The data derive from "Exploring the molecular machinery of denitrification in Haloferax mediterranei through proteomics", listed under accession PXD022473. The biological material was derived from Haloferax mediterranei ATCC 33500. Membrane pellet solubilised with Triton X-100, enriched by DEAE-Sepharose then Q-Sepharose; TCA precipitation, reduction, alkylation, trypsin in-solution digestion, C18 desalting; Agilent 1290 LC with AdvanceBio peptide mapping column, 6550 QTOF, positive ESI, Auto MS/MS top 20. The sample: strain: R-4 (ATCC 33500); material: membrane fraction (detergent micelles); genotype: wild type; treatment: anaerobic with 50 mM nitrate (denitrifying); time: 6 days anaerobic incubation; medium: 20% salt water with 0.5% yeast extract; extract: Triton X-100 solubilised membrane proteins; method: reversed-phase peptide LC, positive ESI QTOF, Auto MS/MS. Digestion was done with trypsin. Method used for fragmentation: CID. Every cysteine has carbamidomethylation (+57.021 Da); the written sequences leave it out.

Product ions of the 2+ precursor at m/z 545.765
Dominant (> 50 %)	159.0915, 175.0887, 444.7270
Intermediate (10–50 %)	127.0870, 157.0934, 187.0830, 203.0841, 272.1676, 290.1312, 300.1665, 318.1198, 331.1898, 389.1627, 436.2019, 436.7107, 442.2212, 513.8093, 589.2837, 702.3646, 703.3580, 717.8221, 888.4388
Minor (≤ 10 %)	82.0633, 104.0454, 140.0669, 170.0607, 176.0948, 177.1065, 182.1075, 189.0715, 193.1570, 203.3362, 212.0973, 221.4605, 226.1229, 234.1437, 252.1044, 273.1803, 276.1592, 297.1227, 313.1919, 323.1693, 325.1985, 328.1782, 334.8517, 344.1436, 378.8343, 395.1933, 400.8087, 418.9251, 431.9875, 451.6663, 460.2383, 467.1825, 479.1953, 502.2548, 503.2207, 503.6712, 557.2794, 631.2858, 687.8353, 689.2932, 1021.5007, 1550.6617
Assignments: 234.1437 -> y2, 460.2383 -> y4, 589.2837 -> y5, 702.3646 -> y6, 888.4388 -> y7, 444.7270 -> y7 2+, 203.0841 -> b2, 389.1627 -> b3, 502.2548 -> b4, 631.2858 -> b5, 313.1919 -> y3-H2O, 442.2212 -> y4-H2O, 175.0887 -> a2, 159.0915 -> immonium W
Putative peptide: AMWIEEPSK (99%)
Share of listed intensity explained: 56%; Bonds covered: 5 of 8; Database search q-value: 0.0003; Source protein: NADH dehydrogenase, subunit N (Ubiquinone) (nuoN, I3R394); Protein's organism: Haloferax mediterranei; Measured neutral mass: 1089.515 Da; Order not fixed by the main ion series: A1-M2, E6-P7, S8-K9